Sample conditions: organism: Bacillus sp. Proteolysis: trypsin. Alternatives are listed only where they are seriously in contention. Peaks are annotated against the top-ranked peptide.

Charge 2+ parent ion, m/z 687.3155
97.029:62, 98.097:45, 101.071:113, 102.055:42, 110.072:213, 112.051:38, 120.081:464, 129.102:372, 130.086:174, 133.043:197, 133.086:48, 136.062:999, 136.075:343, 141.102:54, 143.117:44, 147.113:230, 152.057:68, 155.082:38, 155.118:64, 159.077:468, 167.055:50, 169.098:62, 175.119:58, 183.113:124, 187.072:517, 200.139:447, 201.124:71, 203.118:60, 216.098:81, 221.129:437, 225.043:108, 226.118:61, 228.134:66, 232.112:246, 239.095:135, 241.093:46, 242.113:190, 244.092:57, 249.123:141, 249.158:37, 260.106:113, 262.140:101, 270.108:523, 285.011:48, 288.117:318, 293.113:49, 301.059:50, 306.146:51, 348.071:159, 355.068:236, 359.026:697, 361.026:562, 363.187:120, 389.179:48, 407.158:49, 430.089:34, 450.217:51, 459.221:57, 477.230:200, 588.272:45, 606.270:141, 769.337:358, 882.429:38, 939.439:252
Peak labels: 270.108: b(3)-H2O, 187.072: b(2), 159.077: a(2), 120.081: Imm-F, 129.102: y(1)-H2O, 769.337: y(6), 136.075: Imm-Y, 288.117: b(3), 939.439: y(8), 147.113: y(1), 477.230: y(4), 130.086: y(1)-NH3, 606.270: y(5), 363.187: y(3), 262.140: y(2), 459.221: y(4)-H2O, 306.146: int(TFG), 407.158: int(YEN), 102.055: Imm-E, 882.429: y(7)
Peptide call: DATFGIYENTDK
Match probability: 99%
Other contenders: none
Modifications: none | Molecular formula: C60H88N14O23 | Precursor mass error: +1.3 ppm | Cleavages seen: 10 of 11 | Neutral mass: 1372.616 Da | Order taken from the database: D1-A2